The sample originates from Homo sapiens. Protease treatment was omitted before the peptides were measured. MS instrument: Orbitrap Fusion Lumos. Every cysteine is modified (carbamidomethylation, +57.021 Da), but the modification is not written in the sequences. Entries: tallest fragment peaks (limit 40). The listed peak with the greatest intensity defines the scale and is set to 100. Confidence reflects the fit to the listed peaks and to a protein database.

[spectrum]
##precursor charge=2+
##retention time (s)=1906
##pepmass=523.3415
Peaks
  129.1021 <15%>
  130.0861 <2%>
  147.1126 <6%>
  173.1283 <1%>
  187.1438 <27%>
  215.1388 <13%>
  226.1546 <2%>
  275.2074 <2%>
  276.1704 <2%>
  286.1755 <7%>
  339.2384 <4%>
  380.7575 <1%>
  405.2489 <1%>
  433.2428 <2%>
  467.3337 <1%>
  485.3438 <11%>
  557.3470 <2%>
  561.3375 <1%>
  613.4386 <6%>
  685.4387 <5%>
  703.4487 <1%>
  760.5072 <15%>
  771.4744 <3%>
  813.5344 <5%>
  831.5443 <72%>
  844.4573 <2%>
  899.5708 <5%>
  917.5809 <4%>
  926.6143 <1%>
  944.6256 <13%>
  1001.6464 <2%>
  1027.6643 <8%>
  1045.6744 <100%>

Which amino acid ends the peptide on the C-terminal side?
The residue is lysine (K).

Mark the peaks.
m/z 147.11: y1+
m/z 275.21: y2+
m/z 485.34: y4+
m/z 613.44: y5+
m/z 760.51: y6+
m/z 380.76: y6++
m/z 831.54: y7+
m/z 944.63: y8+
m/z 215.14: b2+
m/z 286.18: b3+
m/z 433.24: b4+
m/z 561.34: b5+
m/z 771.47: b7+
m/z 899.57: b8+
m/z 129.10: y1-H2O+
m/z 130.09: y1-NH3+
m/z 467.33: y4-H2O+
m/z 187.14: a2+
m/z 405.25: a4+
m/z 1045.67: precursor+
m/z 226.15: internal KP
m/z 276.17: internal FK
m/z 339.24: internal KPI

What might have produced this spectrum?
#1 TLAFKPIKK | 99%

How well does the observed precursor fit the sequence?
That is an error of -1.1 ppm, since the calculated m/z is 523.3421.